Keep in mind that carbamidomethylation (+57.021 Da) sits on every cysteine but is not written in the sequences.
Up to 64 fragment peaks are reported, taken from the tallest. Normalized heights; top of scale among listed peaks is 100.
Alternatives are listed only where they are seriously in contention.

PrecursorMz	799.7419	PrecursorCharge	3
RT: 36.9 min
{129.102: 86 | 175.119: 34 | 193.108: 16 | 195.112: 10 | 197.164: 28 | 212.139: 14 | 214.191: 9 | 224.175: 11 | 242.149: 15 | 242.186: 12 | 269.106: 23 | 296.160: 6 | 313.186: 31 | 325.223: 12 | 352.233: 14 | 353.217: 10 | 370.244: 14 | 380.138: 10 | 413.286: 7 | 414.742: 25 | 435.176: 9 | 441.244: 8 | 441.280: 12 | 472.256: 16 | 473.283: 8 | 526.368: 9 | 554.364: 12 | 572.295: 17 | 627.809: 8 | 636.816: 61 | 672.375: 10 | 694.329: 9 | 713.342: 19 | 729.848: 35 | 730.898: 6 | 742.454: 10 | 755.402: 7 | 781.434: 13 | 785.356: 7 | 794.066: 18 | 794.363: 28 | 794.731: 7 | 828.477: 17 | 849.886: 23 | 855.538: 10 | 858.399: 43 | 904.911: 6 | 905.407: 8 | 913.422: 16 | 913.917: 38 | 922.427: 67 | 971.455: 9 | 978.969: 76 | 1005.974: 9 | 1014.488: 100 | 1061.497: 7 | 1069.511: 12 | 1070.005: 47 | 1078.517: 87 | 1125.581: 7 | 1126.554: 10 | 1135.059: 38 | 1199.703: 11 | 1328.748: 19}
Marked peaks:
175.119 → y1
212.139 → b4-H2O(2+)
214.191 → a2
224.175 → b2-H2O
242.149 → int IQ
242.186 → b2
313.186 → int IQA
352.233 → b3-H2O
353.217 → b3-NH3
370.244 → b3
413.286 → a4
414.742 → y7(2+)
441.244 → int QALQ
441.280 → b4
472.256 → y8(2+)
473.283 → y4
526.368 → a5
554.364 → b5
572.295 → y10(2+)
636.816 → y11(2+)
672.375 → y6
694.329 → y12(2+)
729.848 → y13(2+)
794.066 → parent-NH3(3+)
794.363 → y14(2+)
828.477 → y7
849.886 → y15-NH3(2+)
858.399 → y15(2+)
913.422 → y16-H2O(2+)
913.917 → y16-NH3(2+)
922.427 → y16(2+)
978.969 → y17(2+)
1005.974 → y18-NH3(2+)
1014.488 → y18(2+)
1069.511 → y19-H2O(2+)
1070.005 → y19-NH3(2+)
1078.517 → y19(2+)
1125.581 → b10
1126.554 → y10-NH3
1135.059 → y20(2+)
Peptide candidates:
- KIQALQQQ(+0.98)ADEAEDRAQGLQR	90%
- KIQALQQ(+0.98)QADEAEDRAQGLQR	10%
Mods: deamidation on Q8 | Formula: C98H165N33O37 | Intensity explained: 75% | Bonds covered: 16 of 20 | Source protein: Tropomyosin alpha-4 chain (TPM4, P67936) | Protein positions: 13-33 | Protein's organism: Homo sapiens

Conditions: The sample originates from Homo sapiens. The protease here was trypsin. Fragmentation used: HCD.